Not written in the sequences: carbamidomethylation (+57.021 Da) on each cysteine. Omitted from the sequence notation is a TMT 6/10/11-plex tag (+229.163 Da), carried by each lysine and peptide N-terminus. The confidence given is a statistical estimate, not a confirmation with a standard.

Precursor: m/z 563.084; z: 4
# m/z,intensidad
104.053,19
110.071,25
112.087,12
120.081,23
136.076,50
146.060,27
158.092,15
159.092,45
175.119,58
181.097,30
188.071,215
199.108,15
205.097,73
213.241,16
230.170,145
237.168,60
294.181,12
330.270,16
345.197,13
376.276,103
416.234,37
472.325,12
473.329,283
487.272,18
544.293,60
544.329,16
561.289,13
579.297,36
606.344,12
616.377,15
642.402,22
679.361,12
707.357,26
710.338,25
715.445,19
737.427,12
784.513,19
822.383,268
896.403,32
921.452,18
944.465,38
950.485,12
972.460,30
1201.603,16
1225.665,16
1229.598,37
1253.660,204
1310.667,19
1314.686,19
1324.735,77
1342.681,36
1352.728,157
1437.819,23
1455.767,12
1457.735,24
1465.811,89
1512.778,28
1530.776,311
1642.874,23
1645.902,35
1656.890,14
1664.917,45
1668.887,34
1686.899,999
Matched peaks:
y1: 376.28
y2: 473.33
y2++: 237.17
y5: 784.51
b1: 345.20
b3: 579.30
b4: 710.34
b6: 896.40
b7: 1253.66
b8: 1352.73
b9: 1465.81
b3-H2O: 561.29
b11-H2O: 1645.90
a7: 1225.67
a8: 1324.74
a9: 1437.82
int(ADK): 544.33
immonium M: 104.05
immonium F: 120.08
intact tag: 230.17
Best candidate: DFSMADKVLPTIPK
Confidence: very strong, 99%
Alternative assignments: none
Elemental formula: C95[13C]12H176N19[15N]3O27S
Cleavages seen: 9 of 13
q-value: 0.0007
Species: Homo sapiens
Stretches of unproven order: F2-S3, A5-D6, P10-I12

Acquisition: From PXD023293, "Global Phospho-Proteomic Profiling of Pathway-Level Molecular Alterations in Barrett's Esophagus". organism=Homo sapiens. Experimental condition: material: esophageal biopsy; multiplexed: Barrett's esophagus, paired adjacent normal and non-Barrett's control biopsies. Protease used: trypsin. The spectra were recorded on Q Exactive HF-X. The software merged each recognised isotope cluster into one peak at charge 1.